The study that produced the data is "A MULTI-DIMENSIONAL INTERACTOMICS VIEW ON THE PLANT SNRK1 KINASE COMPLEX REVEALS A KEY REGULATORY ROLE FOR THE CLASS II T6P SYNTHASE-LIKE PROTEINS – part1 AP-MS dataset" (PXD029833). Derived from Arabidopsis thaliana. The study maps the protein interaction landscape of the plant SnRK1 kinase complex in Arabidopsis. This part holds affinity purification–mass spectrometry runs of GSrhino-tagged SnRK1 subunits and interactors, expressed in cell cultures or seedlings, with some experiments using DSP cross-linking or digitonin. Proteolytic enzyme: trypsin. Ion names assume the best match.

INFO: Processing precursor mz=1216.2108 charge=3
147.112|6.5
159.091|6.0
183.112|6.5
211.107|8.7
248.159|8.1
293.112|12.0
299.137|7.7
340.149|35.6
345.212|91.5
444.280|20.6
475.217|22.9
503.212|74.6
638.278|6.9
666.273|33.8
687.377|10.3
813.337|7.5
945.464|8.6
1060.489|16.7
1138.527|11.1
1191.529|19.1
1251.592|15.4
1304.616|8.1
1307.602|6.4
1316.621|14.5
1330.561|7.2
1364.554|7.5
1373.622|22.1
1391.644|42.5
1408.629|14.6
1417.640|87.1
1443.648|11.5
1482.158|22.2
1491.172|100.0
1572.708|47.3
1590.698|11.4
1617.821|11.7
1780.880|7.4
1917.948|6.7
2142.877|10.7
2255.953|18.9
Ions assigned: y1+ +K at 147.112 | y2+ +T at 248.159 | y3+ +P at 345.212 | y4+ +V at 444.280 | y6+ +GW at 687.377 | y8+ +EE at 945.464 | y9+ +D at 1060.489 | y10+ +M at 1191.529 | y11+ +L at 1304.616 | y12+ +S at 1391.644 | y14+ +LI at 1617.821 | y15+ +Y at 1780.880 | y16+ +H at 1917.948 | y19++ +END at 1138.527 | y22++ +ENL at 1316.621 | y24++ +SD at 1417.640 | y25++ +F at 1491.172 | y26++ +Y at 1572.708 | b2+ +[-17.0265]-QV at 211.107 | b3+ +E at 340.149 | b4+ +Y at 503.212 | b5+ +Y at 666.273 | b6+ +F at 813.337 | b17+ at 2142.877 | b18+ +I at 2255.953 | y22-H2O++ at 1307.602 | y24-H2O++ at 1408.629 | y25-H2O++ at 1482.158 | a2+ at 183.112 | a4+ at 475.217 | a5+ at 638.278 | internal EY at 293.112 | Imm-W at 159.091
Match: [-17.0265]-QVEYYFSDENLENDHYLISLMDEEGWVPTK (0.99)
Monoisotopic mass: 3645.6134 Da; Mass error: -0.8 ppm; Residues whose order the peaks leave open: Q1-V2, S7-D8, E9-L11, E12-D14, G25-W26